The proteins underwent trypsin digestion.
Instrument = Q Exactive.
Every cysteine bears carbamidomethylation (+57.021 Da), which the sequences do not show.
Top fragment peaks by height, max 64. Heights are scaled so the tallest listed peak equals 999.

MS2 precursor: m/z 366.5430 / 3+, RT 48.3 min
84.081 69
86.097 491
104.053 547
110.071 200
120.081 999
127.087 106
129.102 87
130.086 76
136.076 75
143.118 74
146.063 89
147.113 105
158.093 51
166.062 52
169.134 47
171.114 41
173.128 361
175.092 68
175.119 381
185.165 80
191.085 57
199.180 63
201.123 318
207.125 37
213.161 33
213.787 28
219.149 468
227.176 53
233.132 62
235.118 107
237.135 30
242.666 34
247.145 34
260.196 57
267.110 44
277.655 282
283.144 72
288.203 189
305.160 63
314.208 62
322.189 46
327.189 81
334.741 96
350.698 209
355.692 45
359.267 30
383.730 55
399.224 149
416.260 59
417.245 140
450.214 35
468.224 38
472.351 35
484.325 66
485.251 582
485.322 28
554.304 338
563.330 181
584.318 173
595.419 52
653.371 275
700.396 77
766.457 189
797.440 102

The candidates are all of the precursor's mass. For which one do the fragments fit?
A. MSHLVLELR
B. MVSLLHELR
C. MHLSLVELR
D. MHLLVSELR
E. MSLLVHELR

E, i.e. MSLLVHELR. Matches among the b and y ions: 4 for A, 5 for B, 4 for C, 3 for D and 9 for E.

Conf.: 99%
Fragment ions:
* 175.119 = y1 +R
* 288.203 = y2 +L
* 417.245 = y3 +E
* 554.304 = y4 +H
* 277.655 = y4++
* 653.371 = y5 +V
* 327.189 = y5++
* 766.457 = y6 +L
* 383.730 = y6++
* 158.093 = y1-NH3
* 191.085 = a2
* 314.208 = internal-SLL
* 86.097 = L/I immonium
* 104.053 = M immonium
* 110.071 = H immonium